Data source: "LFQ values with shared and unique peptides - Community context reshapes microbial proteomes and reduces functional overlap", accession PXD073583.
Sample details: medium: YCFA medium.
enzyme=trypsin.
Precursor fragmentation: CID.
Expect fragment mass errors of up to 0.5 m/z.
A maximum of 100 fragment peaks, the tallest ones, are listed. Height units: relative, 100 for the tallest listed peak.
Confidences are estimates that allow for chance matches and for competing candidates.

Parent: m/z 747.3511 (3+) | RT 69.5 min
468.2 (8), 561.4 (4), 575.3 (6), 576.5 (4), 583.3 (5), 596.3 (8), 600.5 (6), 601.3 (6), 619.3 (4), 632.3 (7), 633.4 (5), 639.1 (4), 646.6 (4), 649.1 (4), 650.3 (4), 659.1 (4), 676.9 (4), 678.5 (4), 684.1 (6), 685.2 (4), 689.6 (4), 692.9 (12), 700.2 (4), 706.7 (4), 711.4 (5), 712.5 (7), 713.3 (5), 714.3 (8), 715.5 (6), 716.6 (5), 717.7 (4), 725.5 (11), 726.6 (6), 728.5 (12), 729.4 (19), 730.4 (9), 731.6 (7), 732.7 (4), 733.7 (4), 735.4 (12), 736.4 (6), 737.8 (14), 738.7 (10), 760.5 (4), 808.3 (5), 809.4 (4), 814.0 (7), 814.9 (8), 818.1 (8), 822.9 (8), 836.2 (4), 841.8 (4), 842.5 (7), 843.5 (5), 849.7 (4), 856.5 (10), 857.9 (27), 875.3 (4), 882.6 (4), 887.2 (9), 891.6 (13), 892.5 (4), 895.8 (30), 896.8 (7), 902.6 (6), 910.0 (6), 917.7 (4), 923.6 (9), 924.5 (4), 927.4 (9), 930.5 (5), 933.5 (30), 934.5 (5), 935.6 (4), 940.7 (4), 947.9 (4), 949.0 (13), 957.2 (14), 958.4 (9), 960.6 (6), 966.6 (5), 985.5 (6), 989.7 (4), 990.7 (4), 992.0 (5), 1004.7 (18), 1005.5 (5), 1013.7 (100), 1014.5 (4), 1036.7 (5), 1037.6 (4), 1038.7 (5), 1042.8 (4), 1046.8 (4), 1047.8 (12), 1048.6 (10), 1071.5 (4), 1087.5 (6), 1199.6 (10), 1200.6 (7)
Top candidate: TIEDFDKYNEELFQSAYK
Probability: 99%
Mods: none
Elemental formula: C102H146N22O35
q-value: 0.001
Source protein: ATP-binding cassette, subfamily B (SAMN02745229_00582, A0A1M5TP35)
Taxon: Butyrivibrio fibrisolvens
Precursor neutral mass: 2239.031 Da
Assignments: y4 at 468.2; y5 at 596.3; y7 at 856.5; y8 at 985.5; y13++ at 818.1; y14++ at 891.6; y15++ at 949.0; y16++ at 1013.7; b11++ at 692.9; b14++ at 887.2; b17++ at 1047.8; y16-H2O++ at 1004.7; b16-H2O++ at 957.2